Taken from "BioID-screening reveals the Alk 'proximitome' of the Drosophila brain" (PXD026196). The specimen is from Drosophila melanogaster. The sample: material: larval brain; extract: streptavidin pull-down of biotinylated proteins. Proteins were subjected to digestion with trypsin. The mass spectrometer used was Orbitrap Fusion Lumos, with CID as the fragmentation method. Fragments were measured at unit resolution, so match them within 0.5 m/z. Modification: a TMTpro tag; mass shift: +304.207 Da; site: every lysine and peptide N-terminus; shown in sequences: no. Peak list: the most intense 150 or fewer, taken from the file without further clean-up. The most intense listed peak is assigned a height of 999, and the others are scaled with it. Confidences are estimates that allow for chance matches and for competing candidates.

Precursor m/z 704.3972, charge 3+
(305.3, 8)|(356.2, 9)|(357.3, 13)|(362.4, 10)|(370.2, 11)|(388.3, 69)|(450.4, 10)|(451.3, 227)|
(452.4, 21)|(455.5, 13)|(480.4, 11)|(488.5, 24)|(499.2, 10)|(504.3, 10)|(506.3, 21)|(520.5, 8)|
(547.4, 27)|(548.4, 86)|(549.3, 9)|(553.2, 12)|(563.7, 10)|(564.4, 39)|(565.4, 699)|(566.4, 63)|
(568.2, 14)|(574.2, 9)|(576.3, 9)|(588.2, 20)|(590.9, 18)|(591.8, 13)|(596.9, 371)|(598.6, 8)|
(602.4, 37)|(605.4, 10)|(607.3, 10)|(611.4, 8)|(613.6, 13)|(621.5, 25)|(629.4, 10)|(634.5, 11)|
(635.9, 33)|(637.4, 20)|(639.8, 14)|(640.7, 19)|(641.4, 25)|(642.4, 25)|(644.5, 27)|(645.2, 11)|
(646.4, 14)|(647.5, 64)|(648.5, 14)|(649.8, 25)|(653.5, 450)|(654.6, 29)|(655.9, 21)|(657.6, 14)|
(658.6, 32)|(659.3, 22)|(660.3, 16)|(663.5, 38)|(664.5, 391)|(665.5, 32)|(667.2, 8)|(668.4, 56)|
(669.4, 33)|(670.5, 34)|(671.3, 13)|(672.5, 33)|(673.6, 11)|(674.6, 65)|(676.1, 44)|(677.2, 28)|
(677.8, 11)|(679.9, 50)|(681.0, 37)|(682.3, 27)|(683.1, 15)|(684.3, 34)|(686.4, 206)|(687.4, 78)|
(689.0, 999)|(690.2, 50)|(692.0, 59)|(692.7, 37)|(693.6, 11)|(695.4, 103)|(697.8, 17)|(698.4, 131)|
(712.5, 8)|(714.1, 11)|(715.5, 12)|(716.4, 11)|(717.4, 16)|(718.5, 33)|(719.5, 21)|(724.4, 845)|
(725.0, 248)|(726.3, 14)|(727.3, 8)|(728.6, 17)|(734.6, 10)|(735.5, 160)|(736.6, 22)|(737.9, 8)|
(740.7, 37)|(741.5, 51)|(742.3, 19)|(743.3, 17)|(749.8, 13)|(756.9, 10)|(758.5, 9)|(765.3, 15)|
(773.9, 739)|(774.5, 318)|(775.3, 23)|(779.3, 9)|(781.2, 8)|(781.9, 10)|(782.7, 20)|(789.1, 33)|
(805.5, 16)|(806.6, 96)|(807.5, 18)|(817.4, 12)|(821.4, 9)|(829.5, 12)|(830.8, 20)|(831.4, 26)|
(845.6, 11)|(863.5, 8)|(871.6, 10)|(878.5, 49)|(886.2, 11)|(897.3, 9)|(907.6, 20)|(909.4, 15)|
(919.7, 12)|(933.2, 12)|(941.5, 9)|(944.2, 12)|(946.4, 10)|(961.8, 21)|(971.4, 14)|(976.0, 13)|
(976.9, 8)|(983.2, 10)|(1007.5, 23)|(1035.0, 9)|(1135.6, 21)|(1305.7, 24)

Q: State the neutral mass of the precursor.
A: Mass (neutral) 2110.170 Da, computed as (m/z − 1.00728) × 3.

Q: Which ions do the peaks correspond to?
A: 451.3 y1; 565.4 y2; 664.5 y3; 735.5 y4; 806.6 y5; 564.4 b3; 878.5 b6; 1007.5 b7; 1135.6 b8; 596.9 b9²⁺; 1305.7 b10; 653.5 b10²⁺; 689.0 b11²⁺; 773.9 b13²⁺; 547.4 y2-H2O; 548.4 y2-NH3; 718.5 y4-NH3; 724.4 b12²⁺ or y11²⁺; 698.4 parent-H2O³⁺; 452.4 y1 iso1; 549.3 y2-NH3 iso1; 566.4 y2 iso1; 736.6 y4 iso1; 807.5 y5 iso1

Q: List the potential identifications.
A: {"GCVTNVEQGLAAVNK": "99%"}